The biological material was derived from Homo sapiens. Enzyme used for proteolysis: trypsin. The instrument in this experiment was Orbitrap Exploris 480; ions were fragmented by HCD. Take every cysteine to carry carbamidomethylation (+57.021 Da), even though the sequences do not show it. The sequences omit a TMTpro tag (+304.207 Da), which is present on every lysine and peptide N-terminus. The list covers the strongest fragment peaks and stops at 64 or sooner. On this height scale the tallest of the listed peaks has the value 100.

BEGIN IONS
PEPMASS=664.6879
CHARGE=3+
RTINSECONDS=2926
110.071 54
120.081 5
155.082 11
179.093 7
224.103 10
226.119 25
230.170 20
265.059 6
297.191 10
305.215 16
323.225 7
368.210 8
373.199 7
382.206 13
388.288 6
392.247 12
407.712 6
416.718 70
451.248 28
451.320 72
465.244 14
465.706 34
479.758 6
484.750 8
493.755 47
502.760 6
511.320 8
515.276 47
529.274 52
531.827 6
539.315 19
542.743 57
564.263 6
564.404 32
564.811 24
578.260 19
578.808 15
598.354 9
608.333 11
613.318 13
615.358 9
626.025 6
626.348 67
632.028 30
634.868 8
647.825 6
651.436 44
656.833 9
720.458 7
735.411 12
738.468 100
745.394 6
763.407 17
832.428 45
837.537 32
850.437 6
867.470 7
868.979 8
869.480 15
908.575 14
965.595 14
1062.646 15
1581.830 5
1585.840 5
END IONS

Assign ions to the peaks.
110.071: H immonium; 120.081: F immonium; 155.082: internal PG; 226.119: internal PGA; 265.059: internal S[Phospho]P; 305.215: whole tag; 373.199: b4-H2O++; 382.206: b4++; 392.247: b1; 416.718: b5-H3PO4++; 451.320: y1; 465.244: b6-H3PO4++; 465.706: b5++; 493.755: b7-H3PO4++; 511.320: a2; 529.274: b8-H3PO4++; 531.827: y8++; 539.315: b2; 542.743: b7++; 564.404: y2; 578.260: b8++; 578.808: b9-H3PO4++; 598.354: a3; 608.333: b3-H2O; 626.348: b3; 632.028: p-H3PO4+++; 634.868: y10-H3PO4++; 651.436: y3; 720.458: y4-H2O; 735.411: a4; 738.468: y4; 745.394: b4-H2O; 763.407: b4; 832.428: b5-H3PO4; 837.537: y5; 908.575: y6; 965.595: y7; 1062.646: y8

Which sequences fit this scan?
{"SFSHS[Phospho]PGAVSSLK": "very strong, 99%"}

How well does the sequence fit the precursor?
The theoretical value, m/z 664.6864, yields a relative error of +2.2 ppm.